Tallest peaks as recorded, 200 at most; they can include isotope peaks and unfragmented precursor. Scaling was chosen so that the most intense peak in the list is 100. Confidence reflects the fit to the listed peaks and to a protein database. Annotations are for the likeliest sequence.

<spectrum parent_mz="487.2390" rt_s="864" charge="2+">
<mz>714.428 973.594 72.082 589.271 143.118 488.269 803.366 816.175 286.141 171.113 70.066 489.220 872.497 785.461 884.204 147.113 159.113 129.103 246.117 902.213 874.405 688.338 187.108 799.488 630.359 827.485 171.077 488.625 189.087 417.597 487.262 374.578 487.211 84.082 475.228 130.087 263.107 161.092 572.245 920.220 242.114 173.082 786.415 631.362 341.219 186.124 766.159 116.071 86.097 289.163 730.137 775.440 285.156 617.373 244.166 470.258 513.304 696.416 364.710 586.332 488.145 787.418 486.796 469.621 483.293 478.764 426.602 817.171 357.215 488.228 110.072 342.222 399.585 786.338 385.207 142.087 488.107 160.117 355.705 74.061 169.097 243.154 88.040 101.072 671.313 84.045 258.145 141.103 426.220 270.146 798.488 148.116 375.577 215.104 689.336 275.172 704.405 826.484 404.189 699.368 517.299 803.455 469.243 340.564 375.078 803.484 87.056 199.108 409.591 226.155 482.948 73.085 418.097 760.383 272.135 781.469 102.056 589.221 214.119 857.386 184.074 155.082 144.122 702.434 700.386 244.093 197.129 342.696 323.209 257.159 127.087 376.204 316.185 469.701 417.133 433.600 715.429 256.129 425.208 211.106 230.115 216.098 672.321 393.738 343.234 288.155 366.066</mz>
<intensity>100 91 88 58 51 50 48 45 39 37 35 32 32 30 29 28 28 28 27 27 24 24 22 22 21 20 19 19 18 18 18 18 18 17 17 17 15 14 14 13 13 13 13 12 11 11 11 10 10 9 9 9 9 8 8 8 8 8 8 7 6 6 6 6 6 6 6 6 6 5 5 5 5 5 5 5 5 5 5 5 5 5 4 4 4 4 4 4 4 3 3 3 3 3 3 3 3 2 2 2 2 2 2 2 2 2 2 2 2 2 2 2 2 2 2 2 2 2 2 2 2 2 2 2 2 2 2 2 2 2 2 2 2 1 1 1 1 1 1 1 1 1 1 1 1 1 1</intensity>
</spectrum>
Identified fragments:
289.163: y2 +RN
404.189: y3 +D
475.228: y4 +A
589.271: y5 +N
688.338: y6 +V
803.366: y7 +D
874.405: y8 +A
171.113: b2 +VA
286.141: b3 +D
385.207: b4 +V
272.135: y2-NH3
572.245: y5-NH3
671.313: y6-NH3
786.338: y7-NH3
143.118: a2
258.145: a3
357.215: a4
285.156: internal-VNA
72.082: Imm-V
87.056: Imm-N
88.040: Imm-D
73.085: Imm-V isotope
144.122: a2 isotope
672.321: y6-NH3 isotope
689.336: y6 isotope
Possible peptides:
* VADVNADRN, probability 99%
Mods: none | Precursor mass error: +1.0 ppm | Bond coverage: 7 of 8 | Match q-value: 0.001 | Protein match: Gamma-interferon-inducible protein 16 (IFI16, Q16666) | Measured neutral mass: 972.463 Da | Residues whose order the peaks leave open: R8-N9

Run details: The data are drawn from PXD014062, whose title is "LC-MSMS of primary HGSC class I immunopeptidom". Sample from Homo sapiens. The sample: material: ovarian tumor tissue; clinical group: high-grade serous ovarian carcinoma; extract: MHC class I immunoprecipitated peptides (W6/32). Enzyme: none (no digestion step). The data come from Q Exactive HF.